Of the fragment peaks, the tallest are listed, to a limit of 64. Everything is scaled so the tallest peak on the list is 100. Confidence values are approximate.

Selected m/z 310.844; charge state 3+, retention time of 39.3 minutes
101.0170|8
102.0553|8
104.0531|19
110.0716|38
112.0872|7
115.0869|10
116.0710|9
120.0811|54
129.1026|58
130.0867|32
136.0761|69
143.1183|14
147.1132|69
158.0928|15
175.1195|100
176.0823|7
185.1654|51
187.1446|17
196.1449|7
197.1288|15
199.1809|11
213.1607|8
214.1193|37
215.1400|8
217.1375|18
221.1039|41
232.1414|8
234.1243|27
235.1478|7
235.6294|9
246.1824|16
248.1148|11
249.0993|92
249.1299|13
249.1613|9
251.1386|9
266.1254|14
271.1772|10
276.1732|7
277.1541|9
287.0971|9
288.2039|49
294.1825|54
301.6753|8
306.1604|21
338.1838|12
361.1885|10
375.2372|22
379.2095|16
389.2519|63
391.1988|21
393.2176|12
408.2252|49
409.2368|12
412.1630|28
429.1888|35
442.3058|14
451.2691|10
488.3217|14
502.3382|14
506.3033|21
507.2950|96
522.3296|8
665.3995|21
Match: QHYITIR, 99%
Monoisotopic mass: 929.5083 Da | Intensity explained: 36% | Cleavages seen: 5 of 6 | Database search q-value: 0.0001 | Protein match: Pentatricopeptide repeat-containing protein 2 (A0A8R2AFI7) | Organism: Bombyx mori | Order not fixed by the main ion series: Q1-H2
Interpreted peaks:
110.0716: imm(H)
112.0872: imm(R-NH3)
136.0761: imm(Y)
158.0928: y1-NH3
175.1195: y1
248.1148: b2-H2O
249.0993: b2-NH3
266.1254: b2
271.1772: y2-NH3
288.2039: y2
389.2519: y3
393.2176: y6-NH3++
412.1630: b3-NH3
429.1888: b3
502.3382: y4
665.3995: y5

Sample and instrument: Sampled organism(s): Bombyx mori. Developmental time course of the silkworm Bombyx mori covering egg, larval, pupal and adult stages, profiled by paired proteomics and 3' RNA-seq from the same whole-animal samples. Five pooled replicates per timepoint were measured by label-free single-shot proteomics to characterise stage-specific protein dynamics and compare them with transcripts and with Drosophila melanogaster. Proteins were cut into peptides with trypsin. Acquired on Orbitrap Exploris 480 with HCD.